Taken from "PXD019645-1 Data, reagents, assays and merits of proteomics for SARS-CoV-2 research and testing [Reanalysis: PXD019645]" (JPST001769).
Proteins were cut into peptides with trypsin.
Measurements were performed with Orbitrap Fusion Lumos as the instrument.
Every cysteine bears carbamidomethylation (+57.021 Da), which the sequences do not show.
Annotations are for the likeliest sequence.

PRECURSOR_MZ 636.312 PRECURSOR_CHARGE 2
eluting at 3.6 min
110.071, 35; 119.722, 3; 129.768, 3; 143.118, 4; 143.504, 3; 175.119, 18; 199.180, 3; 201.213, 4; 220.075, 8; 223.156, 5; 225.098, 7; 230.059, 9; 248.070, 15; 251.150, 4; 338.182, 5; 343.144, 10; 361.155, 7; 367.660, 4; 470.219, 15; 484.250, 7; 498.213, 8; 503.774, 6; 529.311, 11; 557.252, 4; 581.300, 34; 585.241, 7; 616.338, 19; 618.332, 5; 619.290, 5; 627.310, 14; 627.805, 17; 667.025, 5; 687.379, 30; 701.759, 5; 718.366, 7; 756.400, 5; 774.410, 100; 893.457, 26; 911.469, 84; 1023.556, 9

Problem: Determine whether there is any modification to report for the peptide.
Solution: No modifications to list.

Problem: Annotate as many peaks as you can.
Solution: Imm-H (110.071); y1 (175.119); a2 (220.075); int. LH-CO (223.156); int. HS (225.098); b2-H2O (230.059); b2 (248.070); int. LH (251.150); int. SLH (338.182); b3-H2O (343.144); b3 (361.155); a4 (470.219); b4 (498.213); y10-H2O++ (503.774); y5 (529.311); a5 (557.252); b5 (585.241); y6 (616.338); precursor-H2O++ (627.310); y7 (687.379); y8-H2O (756.400); y8 (774.410); y9-H2O (893.457); y9 (911.469)

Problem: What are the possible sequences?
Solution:
1. CSLHSASPASVR (confidence 99%)

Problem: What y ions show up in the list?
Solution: y1, y5, y6, y7, y8 and y9.